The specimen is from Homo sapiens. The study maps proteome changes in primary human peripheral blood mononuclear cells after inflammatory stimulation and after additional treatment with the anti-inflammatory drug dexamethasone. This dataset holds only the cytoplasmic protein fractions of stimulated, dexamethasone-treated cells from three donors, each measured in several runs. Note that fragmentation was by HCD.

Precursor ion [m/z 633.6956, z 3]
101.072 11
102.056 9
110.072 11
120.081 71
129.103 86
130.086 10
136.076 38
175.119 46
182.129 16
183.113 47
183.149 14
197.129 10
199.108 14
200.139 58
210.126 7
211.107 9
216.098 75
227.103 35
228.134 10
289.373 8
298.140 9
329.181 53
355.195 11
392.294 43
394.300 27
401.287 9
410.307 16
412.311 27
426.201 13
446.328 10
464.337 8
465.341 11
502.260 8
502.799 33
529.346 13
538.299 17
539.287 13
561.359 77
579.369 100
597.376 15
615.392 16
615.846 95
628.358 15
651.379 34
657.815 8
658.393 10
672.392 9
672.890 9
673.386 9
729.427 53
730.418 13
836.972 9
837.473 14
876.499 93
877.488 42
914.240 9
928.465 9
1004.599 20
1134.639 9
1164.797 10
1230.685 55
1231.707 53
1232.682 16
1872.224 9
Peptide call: QVSQLLPEKFAEQLIR (99%)
PTMs: none
Monoisotopic mass: 1898.0625 Da
Precursor mass error: +1.3 ppm
Bond coverage: 10 of 15
Precursor neutral mass: 1898.065 Da
Order taken from the database: Q1-V2, S3-L5, P7-E8
Marked peaks: 101.072 is a1, 102.056 is imm(E), 120.081 is imm(F), 175.119 is y1, 199.108 is internal PE-CO, 200.139 is a2, 210.126 is b2-H2O, 211.107 is b2-NH3, 216.098 is internal SQ, 227.103 is internal PE, 228.134 is b2, 298.140 is b3-NH3, 329.181 is internal SQL, 355.195 is internal PEK, 401.287 is y3, 426.201 is b4-NH3, 502.799 is y8++, 529.346 is y4, 538.299 is b5-H2O, 539.287 is b5-NH3, 615.846 is y10++, 651.379 is b6-H2O, 658.393 is y5, 672.392 is y11++, 672.890 is y11++ isotope, 673.386 is y11++ 2nd isotope, 729.427 is y6, 876.499 is y7, 1004.599 is y8, 1230.685 is y10